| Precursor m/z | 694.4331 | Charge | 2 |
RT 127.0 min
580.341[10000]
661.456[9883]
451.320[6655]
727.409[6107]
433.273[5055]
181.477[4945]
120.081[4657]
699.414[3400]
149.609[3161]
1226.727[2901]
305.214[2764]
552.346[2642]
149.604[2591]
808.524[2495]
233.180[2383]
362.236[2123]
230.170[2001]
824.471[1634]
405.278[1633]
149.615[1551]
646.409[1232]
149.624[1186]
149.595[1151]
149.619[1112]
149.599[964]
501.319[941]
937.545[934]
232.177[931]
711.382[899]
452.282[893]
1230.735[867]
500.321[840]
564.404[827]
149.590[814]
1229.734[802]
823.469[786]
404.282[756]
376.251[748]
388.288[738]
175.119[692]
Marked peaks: y1 = 451.32 | y2 = 564.40 | y3 = 661.46 | y4 = 808.52 | b1 = 362.24 | b2 = 433.27 | b3 = 580.34 | b4 = 727.41 | b6 = 937.55 | a2 = 405.28 | a3 = 552.35 | a4 = 699.41 | imm(F) = 120.08 | whole tag = 305.21
First choice: [TMTpro]-GAFFPLK[TMTpro] [almost certain, 99%]
Mods: a TMTpro tag on the N-terminus and a TMTpro tag on K7
Calculated mass: 1386.8521 Da
Bond coverage: 6 of 6
Organism: Mus musculus
Residues whose order the peaks leave open: none

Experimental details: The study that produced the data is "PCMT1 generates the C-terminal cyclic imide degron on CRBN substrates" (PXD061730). Species listed for the study: Homo sapiens and Mus musculus. Experimental condition: run type: fraction series; material: hippocampus; tmt channels: wild type and Crbn knockout mice (4 each); fraction: 14. Digestion: trypsin. Instrument and fragmentation method: Orbitrap Eclipse, HCD.